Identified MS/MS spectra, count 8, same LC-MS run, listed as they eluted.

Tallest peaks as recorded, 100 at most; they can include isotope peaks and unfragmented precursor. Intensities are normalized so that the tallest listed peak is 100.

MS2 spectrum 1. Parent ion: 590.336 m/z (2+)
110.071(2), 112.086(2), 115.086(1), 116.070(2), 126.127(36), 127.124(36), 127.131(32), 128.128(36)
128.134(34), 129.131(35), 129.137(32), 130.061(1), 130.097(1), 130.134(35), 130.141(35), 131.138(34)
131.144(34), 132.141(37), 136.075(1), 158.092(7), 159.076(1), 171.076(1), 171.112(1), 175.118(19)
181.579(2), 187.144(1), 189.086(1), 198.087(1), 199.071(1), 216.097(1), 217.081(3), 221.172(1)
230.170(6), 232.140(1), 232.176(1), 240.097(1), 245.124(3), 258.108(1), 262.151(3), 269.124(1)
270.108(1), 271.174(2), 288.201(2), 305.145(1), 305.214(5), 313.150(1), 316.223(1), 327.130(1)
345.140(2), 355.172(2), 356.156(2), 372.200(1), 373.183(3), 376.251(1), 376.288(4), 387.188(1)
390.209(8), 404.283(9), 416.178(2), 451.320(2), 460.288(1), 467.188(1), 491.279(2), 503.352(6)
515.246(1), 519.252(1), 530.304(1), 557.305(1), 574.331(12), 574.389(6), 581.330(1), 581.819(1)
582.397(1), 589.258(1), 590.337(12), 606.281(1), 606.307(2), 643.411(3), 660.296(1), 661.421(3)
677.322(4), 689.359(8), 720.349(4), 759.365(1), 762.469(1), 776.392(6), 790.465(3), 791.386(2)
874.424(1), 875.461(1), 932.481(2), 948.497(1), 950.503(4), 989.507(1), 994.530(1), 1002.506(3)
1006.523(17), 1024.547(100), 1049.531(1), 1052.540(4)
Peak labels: 112.09 (immonium R-NH3), 126.13 (tag reporter), 127.12 (tag reporter), 127.13 (tag reporter), 128.13 (tag reporter), 128.13 (tag reporter), 129.13 (tag reporter), 129.14 (tag reporter), 130.13 (tag reporter), 130.14 (tag reporter), 131.14 (tag reporter), 131.14 (tag reporter), 132.14 (tag reporter), 158.09 (y1-NH3), 175.12 (y1), 245.12 (y2-NH3), 262.15 (y2), 305.21 (tag ion), 327.13 (int(SEQ-H2O)), 345.14 (int(SEQ)), 372.20 (y3-H2O), 373.18 (y3-NH3), 376.29 (a1), 387.19 (int(VASE)), 390.21 (y3), 404.28 (b1), 416.18 (int(ASEQ)), 503.35 (b2), 519.25 (y4), 574.39 (b3), 581.33 (precursor-H2O++), 581.82 (precursor-NH3++), 590.34 (precursor++), 606.28 (y5), 643.41 (b4-H2O), 660.30 (y6-NH3), 661.42 (b4), 677.32 (y6), 759.37 (y7-NH3), 762.47 (a5), 776.39 (y7), 790.47 (b5)
Putative peptide: [TMTpro]-VVASEQSR 99%
Formula: C43[13C]7H87N13[15N]2O17; Monoisotopic mass: 1178.6580 Da
Probable second peptide in the scan: [TMTpro]-ADDNATIR, charge 2, m/z 590.32; its peaks: 288.20 (y2), 460.29 (y4), 491.28 (b2), 574.33 (y5), 606.31 (b3), 689.36 (y6), 720.35 (b4), 791.39 (b5)

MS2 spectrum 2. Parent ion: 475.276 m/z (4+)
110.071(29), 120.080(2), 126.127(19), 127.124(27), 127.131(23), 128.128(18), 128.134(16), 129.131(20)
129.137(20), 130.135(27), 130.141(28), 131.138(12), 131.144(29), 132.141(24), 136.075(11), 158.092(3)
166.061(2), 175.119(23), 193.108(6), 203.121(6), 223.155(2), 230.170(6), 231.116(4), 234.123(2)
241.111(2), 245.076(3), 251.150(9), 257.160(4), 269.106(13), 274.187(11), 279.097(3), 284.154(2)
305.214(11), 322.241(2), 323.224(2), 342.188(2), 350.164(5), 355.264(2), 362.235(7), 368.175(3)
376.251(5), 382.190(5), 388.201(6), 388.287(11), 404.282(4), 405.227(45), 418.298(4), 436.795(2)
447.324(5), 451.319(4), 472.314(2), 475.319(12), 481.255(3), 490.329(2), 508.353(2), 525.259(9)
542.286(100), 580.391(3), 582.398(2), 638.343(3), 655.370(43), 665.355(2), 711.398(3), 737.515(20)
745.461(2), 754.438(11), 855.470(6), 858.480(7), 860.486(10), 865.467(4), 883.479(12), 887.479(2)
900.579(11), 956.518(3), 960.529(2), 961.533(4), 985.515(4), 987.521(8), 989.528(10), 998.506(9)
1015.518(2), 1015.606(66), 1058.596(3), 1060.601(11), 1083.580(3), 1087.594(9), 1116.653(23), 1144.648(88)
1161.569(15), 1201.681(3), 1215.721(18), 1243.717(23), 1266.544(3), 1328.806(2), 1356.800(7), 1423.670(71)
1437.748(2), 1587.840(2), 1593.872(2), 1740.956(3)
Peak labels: 110.07 (immonium H), 126.13 (tag reporter), 127.12 (tag reporter), 127.13 (tag reporter), 128.13 (tag reporter), 128.13 (tag reporter), 129.13 (tag reporter), 129.14 (tag reporter), 130.14 (tag reporter), 130.14 (tag reporter), 131.14 (tag reporter), 131.14 (tag reporter), 132.14 (tag reporter), 136.08 (immonium Y), 158.09 (y1-NH3), 175.12 (y1), 203.12 (int(MV-CO)), 223.16 (int(LH-CO)), 231.12 (int(MV)), 241.11 (int(HM-CO)), 245.08 (int(DE)), 251.15 (int(LH)), 257.16 (y2-NH3), 269.11 (int(HM)), 274.19 (y2), 279.10 (int(YD)), 305.21 (tag ion), 368.18 (int(HMV)), 382.19 (int(LHM)), 388.20 (y3-NH3), 405.23 (y3), 481.26 (int(VLHM)), 525.26 (y4-NH3), 542.29 (y4), 638.34 (y5-NH3), 655.37 (y5), 737.52 (b1), 754.44 (y6), 865.47 (y7-H2O), 883.48 (y7), 900.58 (b2), 998.51 (y8), 1015.61 (b3), 1116.65 (a4), 1144.65 (b4), 1161.57 (y9), 1215.72 (a5), 1243.72 (b5), 1328.81 (a6), 1356.80 (b6)
Putative peptide: [TMTpro]-K[TMTpro]YDEVLHMVR 99%
Formula: C73[13C]14H142N18[15N]4O22S; Monoisotopic mass: 1897.0741 Da

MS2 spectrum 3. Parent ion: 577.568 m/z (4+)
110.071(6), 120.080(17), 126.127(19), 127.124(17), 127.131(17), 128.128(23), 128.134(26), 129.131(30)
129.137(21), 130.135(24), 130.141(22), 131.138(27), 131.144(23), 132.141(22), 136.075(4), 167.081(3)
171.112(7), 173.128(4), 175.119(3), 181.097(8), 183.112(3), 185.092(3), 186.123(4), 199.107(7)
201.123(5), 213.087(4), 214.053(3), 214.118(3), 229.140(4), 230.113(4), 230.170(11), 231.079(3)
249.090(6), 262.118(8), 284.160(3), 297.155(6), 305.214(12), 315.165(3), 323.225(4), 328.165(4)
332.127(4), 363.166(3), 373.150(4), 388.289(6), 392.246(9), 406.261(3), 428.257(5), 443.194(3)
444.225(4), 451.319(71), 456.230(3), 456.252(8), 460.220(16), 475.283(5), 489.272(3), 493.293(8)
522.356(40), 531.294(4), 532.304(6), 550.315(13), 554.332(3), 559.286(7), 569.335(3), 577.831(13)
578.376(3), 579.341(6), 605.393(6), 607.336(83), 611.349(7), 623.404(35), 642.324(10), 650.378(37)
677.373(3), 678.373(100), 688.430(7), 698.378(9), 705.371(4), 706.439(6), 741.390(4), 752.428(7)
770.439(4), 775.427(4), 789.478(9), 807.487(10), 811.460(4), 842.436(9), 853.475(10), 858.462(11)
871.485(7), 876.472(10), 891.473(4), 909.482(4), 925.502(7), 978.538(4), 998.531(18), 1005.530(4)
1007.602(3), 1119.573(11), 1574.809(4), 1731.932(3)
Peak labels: 120.08 (immonium F), 126.13 (tag reporter), 127.12 (tag reporter), 127.13 (tag reporter), 128.13 (tag reporter), 128.13 (tag reporter), 129.13 (tag reporter), 129.14 (tag reporter), 130.14 (tag reporter), 130.14 (tag reporter), 131.14 (tag reporter), 131.14 (tag reporter), 132.14 (tag reporter), 171.11 (int(PT-CO)), 173.13 (int(VT-CO)), 181.10 (int(PT-H2O)), 183.11 (int(VT-H2O)), 186.12 (int(NV-CO)), 199.11 (int(PT)), 201.12 (int(VT)), 214.12 (int(NV)), 231.08 (int(TM[Oxidation]-H2O)), 249.09 (int(TM[Oxidation])), 262.12 (int(FN)), 297.16 (int(NVT-H2O)), 305.21 (tag ion), 315.17 (int(NVT)), 363.17 (int(TFN)), 392.25 (b1), 451.32 (y1), 460.22 (int(PTFN)), 475.28 (b2-H2O), 493.29 (b2), 522.36 (y2), 532.30 (b3-H2O), 550.32 (b3), 559.29 (int(PTFNV)), 579.34 (a4), 605.39 (y3-H2O), 607.34 (b4), 623.40 (y3), 650.38 (a5), 678.37 (b5), 706.44 (y4-CH4SO), 752.43 (y4-H2O), 770.44 (y4), 775.43 (b6), 807.49 (y5-CH4SO), 853.48 (y5-H2O), 858.46 (b7-H2O), 871.49 (y5), 876.47 (b7), 1005.53 (b8-H2O), 1007.60 (y7-CH4SO), 1119.57 (b9-H2O)
Putative peptide: [TMTpro]-STGGAPTFNVTVTM[Oxidation]TAK[TMTpro] 99%
Formula: C88[13C]14H169N21[15N]4O32S; Monoisotopic mass: 2306.2437 Da

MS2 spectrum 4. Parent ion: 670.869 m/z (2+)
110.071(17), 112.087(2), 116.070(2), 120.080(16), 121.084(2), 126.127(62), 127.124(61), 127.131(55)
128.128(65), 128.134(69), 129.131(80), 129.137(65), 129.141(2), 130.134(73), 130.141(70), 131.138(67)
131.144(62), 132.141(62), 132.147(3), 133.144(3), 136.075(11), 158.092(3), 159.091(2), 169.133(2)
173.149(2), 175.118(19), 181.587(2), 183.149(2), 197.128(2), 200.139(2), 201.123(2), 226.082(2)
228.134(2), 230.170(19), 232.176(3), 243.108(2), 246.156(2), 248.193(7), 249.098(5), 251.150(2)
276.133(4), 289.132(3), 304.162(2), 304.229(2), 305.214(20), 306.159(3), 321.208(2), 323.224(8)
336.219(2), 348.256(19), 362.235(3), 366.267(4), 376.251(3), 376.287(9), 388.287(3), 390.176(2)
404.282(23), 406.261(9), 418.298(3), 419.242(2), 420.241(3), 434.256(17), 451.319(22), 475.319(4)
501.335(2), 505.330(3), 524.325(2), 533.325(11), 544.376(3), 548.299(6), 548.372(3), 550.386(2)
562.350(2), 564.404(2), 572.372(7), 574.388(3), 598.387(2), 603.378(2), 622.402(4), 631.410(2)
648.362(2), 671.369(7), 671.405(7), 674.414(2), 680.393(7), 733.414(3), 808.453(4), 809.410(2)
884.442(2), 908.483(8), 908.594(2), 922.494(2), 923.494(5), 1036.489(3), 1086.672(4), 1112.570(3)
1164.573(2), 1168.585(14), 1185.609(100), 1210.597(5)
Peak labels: 112.09 (immonium R-NH3), 120.08 (immonium F), 121.08 (immonium F isotope), 126.13 (tag reporter), 127.12 (tag reporter), 127.13 (tag reporter), 128.13 (tag reporter), 128.13 (tag reporter), 129.13 (tag reporter), 129.14 (tag reporter), 129.14 (tag reporter), 130.13 (tag reporter), 130.14 (tag reporter), 131.14 (tag reporter), 131.14 (tag reporter), 132.14 (tag reporter), 132.15 (tag reporter), 133.14 (tag reporter), 158.09 (y1-NH3), 175.12 (y1), 289.13 (y2-NH3), 305.21 (tag ion), 306.16 (y2), 406.26 (a1), 419.24 (y3), 434.26 (b1), 505.33 (a2), 533.33 (b2), 680.39 (b3), 808.45 (b4), 922.49 (b5)
Putative peptide: [TMTpro]-EVFQNIMR 99%
Formula: C53[13C]7H98N14[15N]2O16S; Monoisotopic mass: 1339.7243 Da

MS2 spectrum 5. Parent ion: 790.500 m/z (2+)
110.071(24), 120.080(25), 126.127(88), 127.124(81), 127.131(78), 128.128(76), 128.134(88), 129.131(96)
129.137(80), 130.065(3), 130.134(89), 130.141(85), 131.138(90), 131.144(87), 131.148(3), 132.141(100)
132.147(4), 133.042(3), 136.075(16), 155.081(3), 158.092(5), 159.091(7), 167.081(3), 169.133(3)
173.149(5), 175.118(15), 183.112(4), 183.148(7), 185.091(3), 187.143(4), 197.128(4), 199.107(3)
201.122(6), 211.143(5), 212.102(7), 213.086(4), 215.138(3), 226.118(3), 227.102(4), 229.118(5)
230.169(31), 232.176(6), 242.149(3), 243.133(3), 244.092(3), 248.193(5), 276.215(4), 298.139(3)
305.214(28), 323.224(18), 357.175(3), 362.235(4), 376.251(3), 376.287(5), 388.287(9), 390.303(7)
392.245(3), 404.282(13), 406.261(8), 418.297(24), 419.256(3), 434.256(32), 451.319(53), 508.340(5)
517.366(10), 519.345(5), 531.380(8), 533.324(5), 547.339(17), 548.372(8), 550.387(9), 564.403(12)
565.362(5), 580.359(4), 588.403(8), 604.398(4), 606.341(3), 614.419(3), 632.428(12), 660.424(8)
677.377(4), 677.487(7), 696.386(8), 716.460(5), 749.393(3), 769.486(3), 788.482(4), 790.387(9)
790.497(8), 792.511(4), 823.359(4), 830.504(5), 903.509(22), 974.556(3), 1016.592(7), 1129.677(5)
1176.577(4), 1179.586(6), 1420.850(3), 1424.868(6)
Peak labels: 126.13 (tag reporter), 127.12 (tag reporter), 127.13 (tag reporter), 128.13 (tag reporter), 128.13 (tag reporter), 129.13 (tag reporter), 129.14 (tag reporter), 130.13 (tag reporter), 130.14 (tag reporter), 131.14 (tag reporter), 131.14 (tag reporter), 131.15 (tag reporter), 132.14 (tag reporter), 132.15 (tag reporter), 305.21 (tag ion), 357.18 (int(LQD)), 406.26 (a1), 434.26 (b1), 451.32 (y1), 519.35 (a2), 547.34 (b2), 564.40 (y2), 565.36 (y7-NH3++), 632.43 (a3), 660.42 (b3), 677.49 (y3), 788.48 (b4), 790.50 (precursor++), 792.51 (y4), 903.51 (b5), 1016.59 (b6), 1129.68 (b7)
Putative peptide: [TMTpro]-EILQDLIK[TMTpro] 99%
Formula: C60[13C]14H128N12[15N]4O20; Monoisotopic mass: 1578.9842 Da

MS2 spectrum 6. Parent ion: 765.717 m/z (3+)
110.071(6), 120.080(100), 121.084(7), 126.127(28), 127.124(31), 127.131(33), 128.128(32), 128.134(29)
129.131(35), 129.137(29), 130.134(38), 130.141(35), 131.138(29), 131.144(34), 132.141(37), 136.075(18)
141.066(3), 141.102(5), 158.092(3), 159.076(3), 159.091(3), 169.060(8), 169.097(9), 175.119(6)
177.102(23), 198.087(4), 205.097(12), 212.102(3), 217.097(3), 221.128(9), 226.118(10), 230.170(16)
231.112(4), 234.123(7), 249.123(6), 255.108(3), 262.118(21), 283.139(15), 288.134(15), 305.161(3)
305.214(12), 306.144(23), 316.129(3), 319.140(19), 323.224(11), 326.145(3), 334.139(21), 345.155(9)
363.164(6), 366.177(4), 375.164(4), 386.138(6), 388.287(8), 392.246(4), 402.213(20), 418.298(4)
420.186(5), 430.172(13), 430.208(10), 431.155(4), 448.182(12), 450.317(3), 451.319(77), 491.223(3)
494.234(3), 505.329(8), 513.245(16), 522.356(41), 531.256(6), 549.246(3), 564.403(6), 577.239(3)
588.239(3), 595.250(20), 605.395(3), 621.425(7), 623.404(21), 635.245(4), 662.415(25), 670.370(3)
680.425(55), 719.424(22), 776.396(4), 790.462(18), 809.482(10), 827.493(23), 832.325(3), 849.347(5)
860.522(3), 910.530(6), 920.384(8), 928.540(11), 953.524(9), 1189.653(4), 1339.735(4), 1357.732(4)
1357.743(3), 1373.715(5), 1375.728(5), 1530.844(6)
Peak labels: 120.08 (immonium F), 121.08 (immonium F isotope), 126.13 (tag reporter), 127.12 (tag reporter), 127.13 (tag reporter), 128.13 (tag reporter), 128.13 (tag reporter), 129.13 (tag reporter), 129.14 (tag reporter), 130.13 (tag reporter), 130.14 (tag reporter), 131.14 (tag reporter), 131.14 (tag reporter), 132.14 (tag reporter), 141.10 (int(AP-CO)), 159.08 (a2), 169.06 (b2-H2O), 169.10 (int(AP)), 177.10 (int(GF-CO)), 205.10 (int(GF)), 221.13 (int(FT-CO)), 226.12 (int(GAP)), 231.11 (int(FT-H2O)), 234.12 (int(FN-CO)), 249.12 (int(FT)), 262.12 (int(FN)), 283.14 (int(PAGG)), 305.21 (tag ion), 306.14 (a3), 316.13 (b3-H2O), 319.14 (int(GFN)), 334.14 (b3), 363.16 (int(FGGT)), 420.19 (a4), 430.17 (b4-H2O), 430.21 (int(PAGGF)), 431.16 (b4-NH3), 448.18 (b4), 451.32 (y1), 505.33 (y2-NH3), 522.36 (y2), 531.26 (int(PAGGFT)), 577.24 (b5-H2O), 595.25 (b5), 605.40 (y3-H2O), 623.40 (y3), 635.25 (b6-NH3), 662.42 (y4-H2O), 670.37 (y11-H2O++), 680.43 (y4), 809.48 (y5-H2O), 827.49 (y5), 849.35 (b9-H2O), 910.53 (y6-H2O), 920.38 (b10-H2O), 928.54 (y6), 1189.65 (y9), 1339.74 (y11-H2O), 1357.74 (y11)
Putative peptide: [Acetyl]-SGFNFGGTGAPAGGFTFGTAK[TMTpro] 99%
Formula: C99[13C]7H152N24[15N]2O31; Monoisotopic mass: 2294.1292 Da

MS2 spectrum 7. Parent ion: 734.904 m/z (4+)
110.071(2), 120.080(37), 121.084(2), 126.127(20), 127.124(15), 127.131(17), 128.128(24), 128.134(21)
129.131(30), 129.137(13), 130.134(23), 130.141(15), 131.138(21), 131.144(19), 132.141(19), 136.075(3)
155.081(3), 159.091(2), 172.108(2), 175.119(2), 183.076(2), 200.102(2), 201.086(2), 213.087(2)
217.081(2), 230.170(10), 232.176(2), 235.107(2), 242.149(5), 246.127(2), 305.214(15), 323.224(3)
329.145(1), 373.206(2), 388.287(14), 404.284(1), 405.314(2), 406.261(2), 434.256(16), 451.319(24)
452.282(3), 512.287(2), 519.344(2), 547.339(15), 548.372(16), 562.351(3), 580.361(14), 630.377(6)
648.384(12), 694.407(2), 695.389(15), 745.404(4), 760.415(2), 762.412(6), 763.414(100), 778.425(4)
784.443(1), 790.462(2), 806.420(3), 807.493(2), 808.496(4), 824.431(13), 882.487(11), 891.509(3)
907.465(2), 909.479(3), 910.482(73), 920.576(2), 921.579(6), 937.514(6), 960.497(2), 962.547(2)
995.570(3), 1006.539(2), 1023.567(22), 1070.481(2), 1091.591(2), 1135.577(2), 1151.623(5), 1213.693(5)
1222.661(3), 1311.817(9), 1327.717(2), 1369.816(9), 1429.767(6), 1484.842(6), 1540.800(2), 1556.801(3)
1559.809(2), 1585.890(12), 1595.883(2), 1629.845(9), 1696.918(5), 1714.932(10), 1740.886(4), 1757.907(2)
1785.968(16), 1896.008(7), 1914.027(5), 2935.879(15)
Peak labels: 120.08 (immonium F), 121.08 (immonium F isotope), 126.13 (tag reporter), 127.12 (tag reporter), 127.13 (tag reporter), 128.13 (tag reporter), 128.13 (tag reporter), 129.13 (tag reporter), 129.14 (tag reporter), 130.13 (tag reporter), 130.14 (tag reporter), 131.14 (tag reporter), 131.14 (tag reporter), 132.14 (tag reporter), 172.11 (int(QA-CO)), 183.08 (int(AE-H2O)), 200.10 (int(QA)), 201.09 (int(AE)), 217.08 (int(TD)), 242.15 (int(LQ)), 305.21 (tag ion), 329.15 (int(QAE)), 406.26 (a1), 434.26 (b1), 451.32 (y1), 519.34 (a2), 547.34 (b2), 562.35 (y2-H2O), 580.36 (y2), 630.38 (b3-H2O), 648.38 (b3), 695.39 (y3), 745.40 (b4-H2O), 763.41 (b4), 778.43 (int(ETDK[TMTpro])), 784.44 (y8-H2O++), 790.46 (int(DK[TMTpro]LE)), 806.42 (y4-H2O), 824.43 (y4), 882.49 (a5), 910.48 (b5), 937.51 (y5), 995.57 (a6), 1023.57 (b6), 1151.62 (b7), 1222.66 (b8), 1369.82 (y6), 1484.84 (y7), 1585.89 (y8), 1696.92 (y9-H2O), 1714.93 (y9), 1785.97 (y10), 1896.01 (y11-H2O), 1914.03 (y11)
Putative peptide: [TMTpro]-ELTDFLQAETDK[TMTpro]LEDEK[TMTpro] 99%
Formula: C111[13C]21H213N23[15N]6O44; Monoisotopic mass: 2935.5848 Da

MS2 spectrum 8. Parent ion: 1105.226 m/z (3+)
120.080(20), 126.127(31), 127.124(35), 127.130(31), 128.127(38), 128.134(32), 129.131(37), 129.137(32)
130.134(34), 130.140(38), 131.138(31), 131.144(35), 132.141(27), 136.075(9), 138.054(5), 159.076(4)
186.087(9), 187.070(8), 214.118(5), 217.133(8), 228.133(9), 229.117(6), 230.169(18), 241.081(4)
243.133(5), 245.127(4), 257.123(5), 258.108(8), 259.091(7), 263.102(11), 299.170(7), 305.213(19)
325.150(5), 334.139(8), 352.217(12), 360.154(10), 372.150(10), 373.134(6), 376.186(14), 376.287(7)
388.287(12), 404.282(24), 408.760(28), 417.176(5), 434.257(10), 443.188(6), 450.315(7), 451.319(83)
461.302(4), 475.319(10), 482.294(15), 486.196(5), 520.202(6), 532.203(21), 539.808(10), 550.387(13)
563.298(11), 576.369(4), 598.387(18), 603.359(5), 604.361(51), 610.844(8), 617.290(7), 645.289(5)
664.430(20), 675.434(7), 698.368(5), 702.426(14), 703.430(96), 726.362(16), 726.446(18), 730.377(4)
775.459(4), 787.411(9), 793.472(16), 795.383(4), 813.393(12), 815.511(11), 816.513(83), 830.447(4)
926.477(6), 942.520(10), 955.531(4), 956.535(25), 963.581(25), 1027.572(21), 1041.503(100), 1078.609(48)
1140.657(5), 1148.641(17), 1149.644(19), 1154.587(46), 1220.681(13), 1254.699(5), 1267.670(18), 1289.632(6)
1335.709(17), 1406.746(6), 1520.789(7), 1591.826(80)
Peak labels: 120.08 (immonium F), 126.13 (tag reporter), 127.12 (tag reporter), 127.13 (tag reporter), 128.13 (tag reporter), 128.13 (tag reporter), 129.13 (tag reporter), 129.14 (tag reporter), 130.13 (tag reporter), 130.14 (tag reporter), 131.14 (tag reporter), 131.14 (tag reporter), 132.14 (tag reporter), 136.08 (immonium Y), 258.11 (int(EGA)), 305.21 (tag ion), 360.15 (int(PFD)), 417.18 (int(PFDG)), 434.26 (b1), 451.32 (y1), 532.20 (int(PFDGD)), 563.30 (b2), 598.39 (y2), 645.29 (int(PFDGDL)), 698.37 (a3), 726.36 (b3), 726.45 (y4), 795.38 (b4-H2O), 813.39 (b4), 926.48 (b5), 942.52 (y6), 1041.50 (b6), 1154.59 (b7), 1267.67 (b8), 1289.63 (y9)
Putative peptide: [TMTpro]-EEYSLDLIPFDGDLLSMESEGAFK[TMTpro] 99%
Formula: C137[13C]14H231N27[15N]4O49S; Monoisotopic mass: 3312.6609 Da
Probable second peptide in the scan: [TMTpro]-VAEVLFDAADANAIEEVNLAYENVK[TMTpro], charge 3, m/z 1105.93; its peaks: 475.32 (b2), 550.39 (y2), 604.36 (b3), 664.43 (y3), 703.43 (b4), 793.47 (y4), 816.51 (b5), 956.54 (y5), 963.58 (b6), 1027.57 (y6), 1078.61 (b7), 1140.66 (y7), 1149.64 (b8), 1220.68 (b9), 1254.70 (y8), 1335.71 (b10), 1406.75 (b11), 1520.79 (b12), 1591.83 (b13)

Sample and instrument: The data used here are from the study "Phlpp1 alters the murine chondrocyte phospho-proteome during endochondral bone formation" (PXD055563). Sample origin: Mus musculus. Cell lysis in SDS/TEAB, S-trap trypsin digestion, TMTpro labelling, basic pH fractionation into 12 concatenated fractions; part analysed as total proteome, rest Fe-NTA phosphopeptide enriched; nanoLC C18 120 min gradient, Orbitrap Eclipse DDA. Recorded for this sample: material: chondrocytes; extract: total protein (unenriched); fraction: 10. The proteins underwent trypsin digestion.